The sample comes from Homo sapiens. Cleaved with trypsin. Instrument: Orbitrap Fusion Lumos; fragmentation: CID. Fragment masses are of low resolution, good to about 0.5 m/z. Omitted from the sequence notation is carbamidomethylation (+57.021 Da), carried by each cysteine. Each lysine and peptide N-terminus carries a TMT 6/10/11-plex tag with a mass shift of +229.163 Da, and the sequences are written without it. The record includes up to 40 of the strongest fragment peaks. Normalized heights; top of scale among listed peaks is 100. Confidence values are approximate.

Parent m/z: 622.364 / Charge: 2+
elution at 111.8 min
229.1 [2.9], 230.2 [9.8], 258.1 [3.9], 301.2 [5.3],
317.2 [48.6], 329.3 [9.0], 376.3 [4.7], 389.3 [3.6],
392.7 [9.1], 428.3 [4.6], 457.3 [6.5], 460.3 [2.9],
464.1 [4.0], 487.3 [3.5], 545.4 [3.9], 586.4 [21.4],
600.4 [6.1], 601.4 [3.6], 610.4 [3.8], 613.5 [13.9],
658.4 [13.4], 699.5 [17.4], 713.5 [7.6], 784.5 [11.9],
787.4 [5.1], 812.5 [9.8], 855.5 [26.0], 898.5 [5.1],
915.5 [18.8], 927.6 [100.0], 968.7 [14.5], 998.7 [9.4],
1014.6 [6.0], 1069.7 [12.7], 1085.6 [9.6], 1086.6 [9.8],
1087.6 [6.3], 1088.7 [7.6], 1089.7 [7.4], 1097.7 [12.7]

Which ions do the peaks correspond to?
y3 = 317.2; y5 = 545.4; y6 = 658.4; y7 = 787.4; y8 = 915.5; b1 = 329.3; b2 = 457.3; b3 = 586.4; b4 = 699.5; b5 = 812.5; b6 = 927.6; b7 = 998.7; b8 = 1069.7; y2-NH3 = 229.1; y8-NH3 = 898.5; a1 = 301.2; a5 = 784.5; precursor-H2O(2+) = 613.5

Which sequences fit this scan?
VQELLDAAR (99%)

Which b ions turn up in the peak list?
b1, b2, b3, b4, b5, b6, b7 and b8.